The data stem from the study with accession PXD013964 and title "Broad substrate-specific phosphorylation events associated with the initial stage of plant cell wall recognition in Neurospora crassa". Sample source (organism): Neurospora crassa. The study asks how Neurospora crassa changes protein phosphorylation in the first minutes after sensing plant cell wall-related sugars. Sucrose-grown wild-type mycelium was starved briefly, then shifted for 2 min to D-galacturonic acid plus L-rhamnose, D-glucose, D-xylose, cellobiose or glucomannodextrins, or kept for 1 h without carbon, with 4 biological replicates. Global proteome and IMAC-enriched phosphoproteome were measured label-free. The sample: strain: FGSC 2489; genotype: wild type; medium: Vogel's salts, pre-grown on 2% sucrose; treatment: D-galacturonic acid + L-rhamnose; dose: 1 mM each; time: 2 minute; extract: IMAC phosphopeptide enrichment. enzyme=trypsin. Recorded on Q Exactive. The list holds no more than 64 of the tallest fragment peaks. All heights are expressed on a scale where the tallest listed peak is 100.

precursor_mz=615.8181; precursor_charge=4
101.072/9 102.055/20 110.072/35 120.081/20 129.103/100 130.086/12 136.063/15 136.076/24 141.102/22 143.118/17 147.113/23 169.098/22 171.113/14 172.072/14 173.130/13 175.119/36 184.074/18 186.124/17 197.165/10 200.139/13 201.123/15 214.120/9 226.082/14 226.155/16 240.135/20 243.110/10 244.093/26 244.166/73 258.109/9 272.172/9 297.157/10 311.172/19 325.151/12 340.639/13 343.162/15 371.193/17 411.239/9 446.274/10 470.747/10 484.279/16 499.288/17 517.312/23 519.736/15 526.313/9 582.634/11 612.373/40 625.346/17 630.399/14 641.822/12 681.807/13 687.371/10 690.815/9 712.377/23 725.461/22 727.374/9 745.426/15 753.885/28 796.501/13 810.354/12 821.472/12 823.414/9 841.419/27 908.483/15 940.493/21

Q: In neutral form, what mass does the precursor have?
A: 2459.243 Da; that is (m/z − 1.00728) times 4.

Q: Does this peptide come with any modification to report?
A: Yes. Modification(s): phosphorylation on S20.

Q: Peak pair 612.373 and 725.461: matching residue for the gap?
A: The match is leucine or isoleucine (L/I): gap 113.088, residue mass 113.084.

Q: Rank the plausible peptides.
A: KLQELLANGIENVVEGEGRS(ph)PK [0.99]

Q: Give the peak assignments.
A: 101.072: imm. Q, 102.055: imm. E, 129.103: y1-H2O, 130.086: y1-NH3, 147.113: y1, 226.082: int. GEG-H2O, 226.155: y2-H2O, 243.110: int. ANG, 244.093: int. GEG, 244.166: y2, 325.151: int. ENV-H2O, 343.162: int. ENV, 371.193: int. LQE, 470.747: y9-H3PO4++, 484.279: b9++, 499.288: b4, 519.736: y9++, 526.313: y5-H3PO4, 612.373: b5, 641.822: y12-H3PO4++, 681.807: y12-H2O++, 690.815: y12++, 712.377: y7-H3PO4, 725.461: b6, 796.501: b7, 810.354: y7, 841.419: y8-H3PO4, 940.493: y9-H3PO4

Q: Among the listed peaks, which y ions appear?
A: y1, y2, y7, y9 and y12.

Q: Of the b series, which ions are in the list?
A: b4, b5, b6, b7 and b9.

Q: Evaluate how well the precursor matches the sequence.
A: Computed m/z 615.8178, giving +0.5 ppm error.

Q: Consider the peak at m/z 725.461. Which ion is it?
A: m/z 725.461: b6, the first 6 residues (KLQELL), charge 1+.